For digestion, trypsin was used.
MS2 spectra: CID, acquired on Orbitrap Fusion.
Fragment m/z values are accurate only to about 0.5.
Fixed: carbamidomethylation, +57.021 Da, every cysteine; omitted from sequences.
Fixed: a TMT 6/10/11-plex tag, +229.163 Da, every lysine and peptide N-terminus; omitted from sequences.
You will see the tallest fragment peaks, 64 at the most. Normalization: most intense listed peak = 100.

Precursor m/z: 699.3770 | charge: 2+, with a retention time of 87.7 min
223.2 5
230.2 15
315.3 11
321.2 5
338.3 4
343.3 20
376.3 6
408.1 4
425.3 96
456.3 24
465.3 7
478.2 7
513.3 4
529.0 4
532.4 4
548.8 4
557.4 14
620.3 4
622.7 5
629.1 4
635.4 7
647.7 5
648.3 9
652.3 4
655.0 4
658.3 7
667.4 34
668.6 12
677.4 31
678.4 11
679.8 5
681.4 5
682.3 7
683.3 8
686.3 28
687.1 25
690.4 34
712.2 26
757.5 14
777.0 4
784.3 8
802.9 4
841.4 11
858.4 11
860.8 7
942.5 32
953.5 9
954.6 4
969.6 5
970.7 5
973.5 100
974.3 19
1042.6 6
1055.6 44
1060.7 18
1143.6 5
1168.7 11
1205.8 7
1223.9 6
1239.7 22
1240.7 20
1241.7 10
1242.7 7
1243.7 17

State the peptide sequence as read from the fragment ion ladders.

The precursor at m/z 699.3770 with charge 2+ has a neutral mass of 1396.739 Da.

y series, reading in from the C-terminus, initial value water plus a proton (19.018):
y2 338.3: +319.3 = a gap consistent with R + Y
y3 425.3: +87.0 = S
y(n) 712.2: +286.9 = a gap consistent with M + R, or T + W
y(n) 841.4: +129.2 = E
y(n) 942.5: +101.1 = T
y(n) 1055.6: +113.1 = L/I
From the last y ion to the intact peptide (MH+): 342.1 = L/I with the terminal +229.16

b series, read from the N-terminus, beginning at a proton (1.007):
b1 343.3: +342.3 = L/I with the terminal +229.16
b2 456.3: +113.0 = L/I
b3 557.4: +101.1 = T
b4 686.3: +128.9 = E
b5 757.5: +71.2 = A
b6 858.4: +100.9 = T
b7 973.5: +115.1 = D
b8 1060.7: +87.2 = S
Last b ion to whole peptide (MH+, less water): 319.0 = a gap consistent with R + Y

From these steps alone: LLTEATDS[gap 319.3]. L stands for leucine or isoleucine, which have the same mass.

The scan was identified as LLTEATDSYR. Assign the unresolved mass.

Gap 319.3 -> YR (319.164)
Its calculated mass is 1396.740 Da, and the precursor gives 1396.739.

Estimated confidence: near certain
Explained peaks:
315.3  a1
338.3  y2
343.3  b1
408.1  y3-17
425.3  y3
456.3  b2
557.4  b3
686.3  b4
690.4  precursor-18^2+
712.2  y6
757.5  b5
841.4  y7
858.4  b6
942.5  y8
973.5  b7
1042.6  b8-18
1055.6  y9
1060.7  b8
1205.8  b9-18